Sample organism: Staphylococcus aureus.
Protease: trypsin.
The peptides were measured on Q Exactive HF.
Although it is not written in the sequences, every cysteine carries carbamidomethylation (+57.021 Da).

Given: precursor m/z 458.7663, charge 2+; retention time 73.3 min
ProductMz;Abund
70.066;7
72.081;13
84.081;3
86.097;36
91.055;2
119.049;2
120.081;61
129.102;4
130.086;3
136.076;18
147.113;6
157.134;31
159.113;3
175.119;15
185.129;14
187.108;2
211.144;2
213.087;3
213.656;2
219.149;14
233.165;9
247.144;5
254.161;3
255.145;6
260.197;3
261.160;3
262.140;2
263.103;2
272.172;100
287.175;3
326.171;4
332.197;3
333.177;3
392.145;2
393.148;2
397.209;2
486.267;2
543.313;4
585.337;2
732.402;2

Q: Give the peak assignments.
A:
175.119,y1 +R
272.172,y2 +P
486.267,y4 +VD
585.337,y5 +V
732.402,y6 +F
185.129,b2 +AL
332.197,b3 +F
254.161,y2-H2O
255.145,y2-NH3
157.134,a2
213.087,int(DP)
219.149,int(FV-CO)
233.165,int(LF-CO)
247.144,int(FV)
261.160,int(LF)
70.066,Imm-P
72.081,Imm-V
86.097,Imm-L/I
120.081,Imm-F

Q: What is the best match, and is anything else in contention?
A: ALFVVDPR (high)